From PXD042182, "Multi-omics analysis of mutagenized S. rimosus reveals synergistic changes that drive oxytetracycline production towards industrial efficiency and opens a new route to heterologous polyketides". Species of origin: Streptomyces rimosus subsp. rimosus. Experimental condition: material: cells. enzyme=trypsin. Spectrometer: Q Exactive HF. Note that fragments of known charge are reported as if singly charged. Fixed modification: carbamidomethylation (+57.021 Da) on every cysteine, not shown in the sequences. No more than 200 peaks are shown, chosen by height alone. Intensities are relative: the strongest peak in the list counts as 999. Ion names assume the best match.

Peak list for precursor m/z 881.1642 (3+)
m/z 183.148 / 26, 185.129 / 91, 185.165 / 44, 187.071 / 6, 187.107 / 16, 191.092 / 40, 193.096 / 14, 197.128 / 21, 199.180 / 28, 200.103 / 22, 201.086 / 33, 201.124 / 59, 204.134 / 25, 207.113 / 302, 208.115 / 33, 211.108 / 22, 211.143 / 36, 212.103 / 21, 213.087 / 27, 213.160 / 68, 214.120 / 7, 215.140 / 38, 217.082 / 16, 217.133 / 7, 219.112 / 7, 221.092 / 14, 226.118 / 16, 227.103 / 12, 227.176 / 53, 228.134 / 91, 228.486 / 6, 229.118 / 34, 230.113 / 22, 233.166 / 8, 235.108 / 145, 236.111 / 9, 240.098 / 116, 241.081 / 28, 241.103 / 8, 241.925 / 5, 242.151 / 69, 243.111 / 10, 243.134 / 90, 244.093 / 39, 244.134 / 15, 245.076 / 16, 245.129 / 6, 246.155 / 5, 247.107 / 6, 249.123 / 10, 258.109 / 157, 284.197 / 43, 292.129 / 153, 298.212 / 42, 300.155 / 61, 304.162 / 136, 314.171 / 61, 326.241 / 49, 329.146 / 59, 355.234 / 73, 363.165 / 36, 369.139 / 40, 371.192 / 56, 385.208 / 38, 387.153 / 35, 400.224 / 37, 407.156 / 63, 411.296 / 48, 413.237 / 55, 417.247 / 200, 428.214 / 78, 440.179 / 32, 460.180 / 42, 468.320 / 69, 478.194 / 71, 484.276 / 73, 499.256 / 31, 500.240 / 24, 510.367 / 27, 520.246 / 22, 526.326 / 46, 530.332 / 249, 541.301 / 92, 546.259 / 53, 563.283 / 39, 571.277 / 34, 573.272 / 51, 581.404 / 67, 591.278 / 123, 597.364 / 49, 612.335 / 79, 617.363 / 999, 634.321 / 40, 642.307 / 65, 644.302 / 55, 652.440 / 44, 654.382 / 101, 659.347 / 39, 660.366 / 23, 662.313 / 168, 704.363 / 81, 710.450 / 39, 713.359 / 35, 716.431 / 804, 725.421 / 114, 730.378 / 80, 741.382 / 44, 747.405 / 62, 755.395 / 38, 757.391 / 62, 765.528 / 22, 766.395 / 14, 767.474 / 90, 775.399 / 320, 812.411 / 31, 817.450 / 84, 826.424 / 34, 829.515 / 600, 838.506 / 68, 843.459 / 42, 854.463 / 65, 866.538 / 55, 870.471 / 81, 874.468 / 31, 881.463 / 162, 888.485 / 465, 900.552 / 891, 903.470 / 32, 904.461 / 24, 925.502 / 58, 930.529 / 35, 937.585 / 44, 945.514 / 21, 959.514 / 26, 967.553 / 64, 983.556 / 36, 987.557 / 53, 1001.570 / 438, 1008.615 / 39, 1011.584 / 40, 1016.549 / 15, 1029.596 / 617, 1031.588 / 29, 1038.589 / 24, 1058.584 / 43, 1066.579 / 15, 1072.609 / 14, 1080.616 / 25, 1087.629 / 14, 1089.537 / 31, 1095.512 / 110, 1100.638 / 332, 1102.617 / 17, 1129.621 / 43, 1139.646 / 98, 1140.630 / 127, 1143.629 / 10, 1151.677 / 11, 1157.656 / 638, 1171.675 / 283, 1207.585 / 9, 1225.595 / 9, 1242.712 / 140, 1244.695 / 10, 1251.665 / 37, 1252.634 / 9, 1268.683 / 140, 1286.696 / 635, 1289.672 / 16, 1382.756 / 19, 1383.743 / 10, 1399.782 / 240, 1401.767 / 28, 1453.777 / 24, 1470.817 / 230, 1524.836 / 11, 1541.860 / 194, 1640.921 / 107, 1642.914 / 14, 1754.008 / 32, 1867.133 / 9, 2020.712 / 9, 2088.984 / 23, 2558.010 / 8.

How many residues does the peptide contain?
It contains 25 residues.

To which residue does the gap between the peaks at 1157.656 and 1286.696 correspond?
The gap comes to 129.040. The residue that fits is glutamate (E), residue mass 129.043.

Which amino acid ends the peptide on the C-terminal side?
R, that is, arginine.

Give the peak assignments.
y2 +ER at 304.162 | y3 +I at 417.247 | y4 +L at 530.332 | y5 +S at 617.363 | y6 +V at 716.431 | y7 +L at 829.515 | y8 +A at 900.552 | y9 +E at 1029.596 | y10 +Q at 1157.656 | y11 +E at 1286.696 | y12 +L at 1399.782 | y13 +A at 1470.817 | y14 +A at 1541.860 | y15 +V at 1640.921 | y16 +I at 1754.008 | b2 +AY at 235.108 | b3 +G at 292.129 | b4 +A at 363.165 | b5 +D at 478.194 | b6 +L at 591.278 | b7 +A at 662.313 | b8 +L at 775.399 | b9 +L at 888.485 | b10 +I at 1001.570 | b11 +V at 1100.638 | b12 +A at 1171.675 | b13 +A at 1242.712 | y3-NH3 at 400.224 | y9-H2O at 1011.584 | y10-H2O at 1139.646 | y10-NH3 at 1140.630 | y11-H2O at 1268.683 | y12-NH3 at 1382.756 | y14-NH3 at 1524.836 | b5-H2O at 460.180 | b6-H2O at 573.272 | b7-H2O at 644.302 | b8-H2O at 757.391 | b9-H2O at 870.471 | b10-H2O at 983.556 | a2 at 207.113 | a6 at 563.283 | a7 at 634.321 | a8 at 747.405 | int. LA at 185.129 | int. IV-CO at 185.165 | int. AD at 187.071 | int. VS at 187.107 | int. YG-CO at 193.096 | int. LL-CO at 199.180 | int. EA at 201.086 | int. SL at 201.124 | int. IV at 213.160 | int. LE-CO at 215.140 | int. YG at 221.092 | int. LL at 227.176 | int. DL at 229.118 | int. EQ-CO at 230.113 | int. EQ-H2O at 240.098 | int. VAA at 242.151 | int. LE at 243.134 | int. GAD at 244.093 | int. EQ at 258.109 | int. IVA at 284.197 | int. LAL at 298.212 | int. ADL at 300.155 | int. ALE at 314.171 | int. QEA at 329.146 | int. IVAA at 355.234 | int. EQE-H2O at 369.139 | int. LEQ at 371.192 | int. AALE at 385.208 | int. EQE at 387.153 | int. YGAD at 407.156 | int. LALL at 411.296 | int. DLAL at 413.237 | a2 iso1 at 208.115 | b2 iso1 at 236.111 | int. EQ-H2O iso1 at 241.103

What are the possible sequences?
AYGADLALLIVAALEQEALVSLIER 99%

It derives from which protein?
Indole-3-glycerol phosphate synthase (trpC2, A0ABY3Z8V8), residues 130 to 154.

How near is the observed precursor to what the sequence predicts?
Calc. m/z 881.1652, error -1.2 ppm.

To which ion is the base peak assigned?
m/z: 617.363 | Ion: y5 | Description: the last 5 residues (SLIER), charge 1+